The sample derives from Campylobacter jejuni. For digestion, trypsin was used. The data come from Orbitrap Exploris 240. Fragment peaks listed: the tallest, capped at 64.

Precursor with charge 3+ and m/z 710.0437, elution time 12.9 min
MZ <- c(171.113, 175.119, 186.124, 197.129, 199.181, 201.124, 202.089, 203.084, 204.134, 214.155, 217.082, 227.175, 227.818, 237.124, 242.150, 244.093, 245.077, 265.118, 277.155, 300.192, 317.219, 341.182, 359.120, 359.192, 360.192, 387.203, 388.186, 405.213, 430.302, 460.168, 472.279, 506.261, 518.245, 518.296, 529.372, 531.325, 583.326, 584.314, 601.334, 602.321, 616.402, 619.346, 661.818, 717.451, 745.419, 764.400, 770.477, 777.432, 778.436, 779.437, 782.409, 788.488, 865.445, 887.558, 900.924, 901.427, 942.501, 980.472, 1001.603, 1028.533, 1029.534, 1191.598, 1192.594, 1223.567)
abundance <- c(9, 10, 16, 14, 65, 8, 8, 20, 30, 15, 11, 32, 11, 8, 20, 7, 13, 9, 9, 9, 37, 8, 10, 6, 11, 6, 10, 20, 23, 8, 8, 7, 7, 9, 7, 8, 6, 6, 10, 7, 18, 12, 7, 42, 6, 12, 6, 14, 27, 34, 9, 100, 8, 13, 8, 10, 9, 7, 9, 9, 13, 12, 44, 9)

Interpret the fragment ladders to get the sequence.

From precursor m/z 710.0437 and charge 3+, the neutral mass comes to 2127.109 Da.

Series: y; read from: C-terminus; start: water plus a proton (19.018):
y2 204.134: +185.116 = a gap (could be G + K, in either order)
y3 317.219: +113.085 = L/I
y4 430.302: +113.083 = L/I
y5 529.372: +99.070 = V
y6 616.402: +87.030 = S
y7 717.451: +101.049 = T
y8 788.488: +71.037 = A
y9 887.558: +99.070 = V
y10 1001.603: +114.045 = N
MH+ exceeds the last y ion by 1126.51, corresponding to residues not identified by this step

The b-ion series, read from the N-terminus, with a start of 1.007 (one proton):
b2 242.150: +241.143 = a gap (could be L/I + Q, in either order)
b3 405.213: +163.063 = Y
b4 518.296: +113.083 = L/I
b5 619.346: +101.050 = T
b6 782.409: +163.063 = Y

The complement of y 1001.603 lies 345.11 from b 782.409: residues not identified by this step

What the steps support is (241.143 Da)YLTY(345.11 Da)NVATSVLL(185.116 Da); they leave the rest open. L = Leu or Ile.

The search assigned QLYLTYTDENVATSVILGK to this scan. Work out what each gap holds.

Gap 241.143 -> QL (241.143)
Gap 345.11 -> TDE (345.117)
Gap 185.116 -> GK (185.116)
The peptide's calculated mass is 2127.110 Da.

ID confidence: 85%
Alternative assignments: QLYLTYTNEDVATSVILGK (confidence 10%)
Peak annotations, taking the likeliest candidate:
204.134	y2 +GK
317.219	y3 +L
430.302	y4 +I
529.372	y5 +V
616.402	y6 +S
717.451	y7 +T
788.488	y8 +A
887.558	y9 +V
1001.603	y10 +N
242.150	b2 +QL
405.213	b3 +Y
518.296	b4 +L
619.346	b5 +T
782.409	b6 +Y
186.124	y2-H2O
300.192	y3-NH3
770.477	y8-H2O
387.203	b3-H2O
388.186	b3-NH3
601.334	b5-H2O
602.321	b5-NH3
764.400	b6-H2O
865.445	b7-H2O
980.472	b8-H2O
1223.567	b10-H2O
214.155	a2
171.113	internal VA
199.181	internal IL-CO
217.082	internal TD
227.175	internal IL
237.124	internal TY-CO
244.093	internal EN
245.077	internal DE
265.118	internal TY
277.155	internal LY
359.120	internal DEN
359.192	internal VATS
460.168	internal TDEN